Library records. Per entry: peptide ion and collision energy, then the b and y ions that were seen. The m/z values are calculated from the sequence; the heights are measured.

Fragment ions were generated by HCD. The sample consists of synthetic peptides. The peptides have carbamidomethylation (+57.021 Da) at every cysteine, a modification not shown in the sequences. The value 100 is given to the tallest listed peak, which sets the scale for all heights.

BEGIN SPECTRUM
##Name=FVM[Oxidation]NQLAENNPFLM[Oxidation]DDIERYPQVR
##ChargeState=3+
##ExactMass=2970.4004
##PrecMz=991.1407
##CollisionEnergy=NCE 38
idx	m/e	Rel. Int.	ion
1	588.312	100	y9^2
2	175.119	99	y1
3	247.144	74	b2
4	530.799	65	y8^2
5	499.299	64	y4
6	394.180	56	b3
7	662.362	48	y5
8	1060.590	39	y8
9	1175.617	28	y9
10	897.946	27	y14^2
11	818.463	22	y6
12	636.281	21	b5
13	1112.029	20	y18^2
14	645.826	16	y10^2
15	409.735	12	y6^2
16	1290.644	12	y10
17	1168.571	10	y19^2
18	274.187	10	y2
19	1076.510	10	y17^2
20	1011.989	9	y16^2
21	775.885	8	y12^2
22	749.365	6	b6
23	474.257	4	y7^2
END SPECTRUM

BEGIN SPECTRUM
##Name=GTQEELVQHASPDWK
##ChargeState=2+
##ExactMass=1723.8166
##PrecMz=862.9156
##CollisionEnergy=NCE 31
idx	m/e	Rel. Int.	ion
1	333.192	100	y2
2	545.272	47	y4
3	840.400	46	y7
4	632.304	40	y5
5	1067.527	33	y9
6	1309.654	30	y11
7	968.458	27	y8
8	703.341	27	y6
9	1093.527	27	b10
10	1392.639	25	b13
11	416.178	16	b4
12	147.113	16	y1
END SPECTRUM

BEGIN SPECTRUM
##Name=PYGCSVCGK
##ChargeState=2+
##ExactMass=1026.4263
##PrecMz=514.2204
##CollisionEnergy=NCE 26
idx	m/e	Rel. Int.	ion
1	767.317	100	y7
2	930.381	55	y8
3	261.123	23	b2
4	364.165	14	y3
5	710.296	9	y6
6	550.265	9	y5
7	204.134	8	y2
8	465.694	6	y8^2
9	318.145	5	b3
10	147.113	4	y1
11	463.233	4	y4
12	478.175	4	b4
13	824.307	3	b7
14	664.276	2	b6
15	565.208	1	b5
16	881.328	1	b8
END SPECTRUM

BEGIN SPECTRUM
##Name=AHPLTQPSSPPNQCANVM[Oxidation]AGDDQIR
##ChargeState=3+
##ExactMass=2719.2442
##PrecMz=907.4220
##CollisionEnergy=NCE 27
idx	m/e	Rel. Int.	ion
1	901.401	100	y16^2
2	921.409	50	y8
3	919.463	37	b9
4	648.346	34	b6
5	774.374	30	y7
6	703.337	24	y6
7	1134.521	20	y10
8	900.428	18	b17^2
9	209.103	17	b2
10	1020.478	16	y9
11	1205.558	13	y11
12	1036.960	13	y19^2
13	1365.589	9	y12
14	850.894	9	b16^2
15	678.339	8	b13^2
16	531.289	8	y4
17	832.431	8	b8
18	944.917	7	y17^2
19	1037.975	6	b20^2
20	416.262	6	y3
21	758.354	6	b14^2
22	793.873	6	b15^2
23	1227.612	6	b12
24	419.240	6	b4
25	852.875	5	y15^2
26	175.119	5	y1
27	510.743	5	y9^2
28	520.288	4	b5
29	461.208	4	y8^2
30	646.315	4	y5
31	1355.670	4	b13
32	973.946	4	b18^2
33	683.298	3	y12^2
34	1256.581	3	y23^2
35	567.764	3	y10^2
36	747.327	3	y13^2
37	1515.701	3	b14
38	1493.647	3	y13
39	288.203	2	y2
40	1586.738	2	b15
41	614.309	2	b12^2
42	1009.465	2	b19^2
43	1704.743	2	y15
44	1700.781	2	b16
45	603.283	2	y11^2
46	1016.516	2	b10
47	1607.690	1	y14
48	306.156	1	b3
49	988.433	1	y18^2
50	508.762	1	b10^2
51	1799.849	1	b17
END SPECTRUM

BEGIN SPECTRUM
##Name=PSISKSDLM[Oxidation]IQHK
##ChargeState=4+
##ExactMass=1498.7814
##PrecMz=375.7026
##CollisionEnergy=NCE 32
idx	m/e	Rel. Int.	ion
1	147.113	100	y1
2	439.239	99	y11^3
3	284.172	96	y2
4	185.092	61	b2
5	525.314	50	y4
6	358.185	48	b7^2
7	412.230	28	y3
8	672.350	25	y5
9	987.493	23	y8
10	414.727	21	b8^2
11	494.250	19	y8^2
12	298.176	19	b3
13	385.208	19	b4
14	393.221	14	y6^2
15	601.814	14	y10^2
16	785.434	13	y6
17	715.362	13	b7
18	336.679	8	y5^2
19	450.734	7	y7^2
20	468.250	7	y12^3
21	263.161	6	y4^2
22	558.298	6	y9^2
23	975.482	5	b9
24	900.461	5	y7
END SPECTRUM